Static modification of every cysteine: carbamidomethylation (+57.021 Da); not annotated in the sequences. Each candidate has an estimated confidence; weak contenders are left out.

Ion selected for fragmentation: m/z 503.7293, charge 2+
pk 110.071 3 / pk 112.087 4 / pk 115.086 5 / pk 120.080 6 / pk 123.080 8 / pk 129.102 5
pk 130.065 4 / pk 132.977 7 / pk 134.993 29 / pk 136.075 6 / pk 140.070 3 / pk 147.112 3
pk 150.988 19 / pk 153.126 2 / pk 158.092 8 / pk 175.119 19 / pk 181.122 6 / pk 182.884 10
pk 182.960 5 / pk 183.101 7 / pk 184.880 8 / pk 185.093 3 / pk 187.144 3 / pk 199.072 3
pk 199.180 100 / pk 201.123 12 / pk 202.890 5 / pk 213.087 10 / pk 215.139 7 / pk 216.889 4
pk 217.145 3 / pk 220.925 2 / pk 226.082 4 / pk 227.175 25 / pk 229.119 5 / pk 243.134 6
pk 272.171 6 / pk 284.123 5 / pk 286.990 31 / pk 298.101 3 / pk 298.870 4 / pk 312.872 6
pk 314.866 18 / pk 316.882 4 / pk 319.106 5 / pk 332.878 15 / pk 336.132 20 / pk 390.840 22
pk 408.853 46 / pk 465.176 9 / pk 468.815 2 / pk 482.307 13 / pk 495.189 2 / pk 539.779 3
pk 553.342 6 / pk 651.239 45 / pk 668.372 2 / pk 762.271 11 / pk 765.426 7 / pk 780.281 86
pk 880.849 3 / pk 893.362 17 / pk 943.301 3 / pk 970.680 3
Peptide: no confident match

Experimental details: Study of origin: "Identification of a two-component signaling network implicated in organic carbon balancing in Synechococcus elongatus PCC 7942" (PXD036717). The material is from Synechococcus elongatus PCC 7942 = FACHB-805. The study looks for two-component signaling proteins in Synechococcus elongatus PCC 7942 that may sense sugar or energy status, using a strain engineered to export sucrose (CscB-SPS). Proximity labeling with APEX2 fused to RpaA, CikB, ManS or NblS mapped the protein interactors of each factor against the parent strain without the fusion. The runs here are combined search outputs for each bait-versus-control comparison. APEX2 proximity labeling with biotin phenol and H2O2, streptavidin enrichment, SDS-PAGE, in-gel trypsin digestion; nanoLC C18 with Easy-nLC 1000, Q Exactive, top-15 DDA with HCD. Experimental condition: strain: PCC 7942; material: cells; genotype: sucrose export strain (CscB-SPS); extract: streptavidin-enriched biotinylated proteins; comparison: ManS-APEX2 bait versus parent strain without fusion. Digestion of the proteins employed trypsin. Measured on Q Exactive. The peak lists were processed by MaxQuant, which moves fragments of known charge to their 1+ m/z.